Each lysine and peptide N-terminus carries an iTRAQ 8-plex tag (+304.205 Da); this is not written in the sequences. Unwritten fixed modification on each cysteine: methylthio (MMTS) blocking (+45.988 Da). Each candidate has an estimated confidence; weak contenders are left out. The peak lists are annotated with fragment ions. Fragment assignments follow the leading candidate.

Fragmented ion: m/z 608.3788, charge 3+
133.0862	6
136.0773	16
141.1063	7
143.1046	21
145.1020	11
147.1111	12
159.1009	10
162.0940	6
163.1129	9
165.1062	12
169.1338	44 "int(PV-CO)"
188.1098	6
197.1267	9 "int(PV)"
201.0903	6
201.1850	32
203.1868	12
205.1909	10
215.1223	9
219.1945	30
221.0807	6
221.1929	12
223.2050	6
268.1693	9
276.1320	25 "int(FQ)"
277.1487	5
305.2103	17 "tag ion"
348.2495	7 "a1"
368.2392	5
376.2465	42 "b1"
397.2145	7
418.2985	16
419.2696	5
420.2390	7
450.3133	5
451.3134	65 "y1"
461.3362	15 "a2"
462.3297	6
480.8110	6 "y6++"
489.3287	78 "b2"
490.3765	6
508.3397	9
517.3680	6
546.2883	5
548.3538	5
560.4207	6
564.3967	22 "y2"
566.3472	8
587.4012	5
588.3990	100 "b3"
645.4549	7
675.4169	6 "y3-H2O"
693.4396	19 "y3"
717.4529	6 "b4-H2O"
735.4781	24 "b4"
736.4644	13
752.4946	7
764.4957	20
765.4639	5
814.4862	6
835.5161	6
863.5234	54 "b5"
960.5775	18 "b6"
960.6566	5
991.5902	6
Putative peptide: ALVFQPVAELK
Est. probability: 99%
PTMs: only the fixed ones
Calculated monoisotopic mass: 1822.1178 Da
Error: -1.8 ppm
Bonds covered: 9 of 10
Source protein: ATP-dependent 6-phosphofructokinase, muscle type (PFKM, P08237)
Protein positions: 717-727
Species: Homo sapiens
Residues whose order the peaks leave open: V7-A8

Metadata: The sample originates from Homo sapiens. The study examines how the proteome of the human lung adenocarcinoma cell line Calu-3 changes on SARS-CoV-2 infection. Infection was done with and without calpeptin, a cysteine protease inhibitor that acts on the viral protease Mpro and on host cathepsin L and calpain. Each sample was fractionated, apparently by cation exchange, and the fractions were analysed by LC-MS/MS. Experimental condition: strain: Calu-3; material: cells. Protein digestion was performed with trypsin. Source instrument: TripleTOF 5600.